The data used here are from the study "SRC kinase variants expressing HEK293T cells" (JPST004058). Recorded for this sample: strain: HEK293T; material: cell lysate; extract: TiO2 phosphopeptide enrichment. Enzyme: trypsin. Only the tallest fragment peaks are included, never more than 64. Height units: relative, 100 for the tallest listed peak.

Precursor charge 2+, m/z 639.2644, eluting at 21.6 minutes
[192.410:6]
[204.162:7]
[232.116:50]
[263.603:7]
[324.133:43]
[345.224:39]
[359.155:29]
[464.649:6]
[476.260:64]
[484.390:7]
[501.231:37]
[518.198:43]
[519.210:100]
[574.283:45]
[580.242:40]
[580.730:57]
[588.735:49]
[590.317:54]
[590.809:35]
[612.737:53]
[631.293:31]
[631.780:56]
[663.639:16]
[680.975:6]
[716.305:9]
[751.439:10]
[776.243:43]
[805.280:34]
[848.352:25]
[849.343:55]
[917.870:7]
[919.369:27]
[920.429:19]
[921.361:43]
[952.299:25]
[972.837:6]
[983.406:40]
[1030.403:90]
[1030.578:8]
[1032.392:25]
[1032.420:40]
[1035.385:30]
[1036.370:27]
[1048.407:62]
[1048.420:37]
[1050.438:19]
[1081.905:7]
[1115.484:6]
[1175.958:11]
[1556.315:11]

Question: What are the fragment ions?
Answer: 1030.403 is y8-H2O+ | 476.260 is y4+ | 588.735 is y9++ | 345.224 is y3+ | 1048.420 is y8+ | 359.155 is b3+ | 919.369 is y7+ | 848.352 is y6+

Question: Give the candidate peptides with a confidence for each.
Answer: TQEAY[+79.9663]EMAVR, 99%

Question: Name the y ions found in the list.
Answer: y3, y4, y6, y7, y8 and y9.

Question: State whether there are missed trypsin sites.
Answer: Count: 0.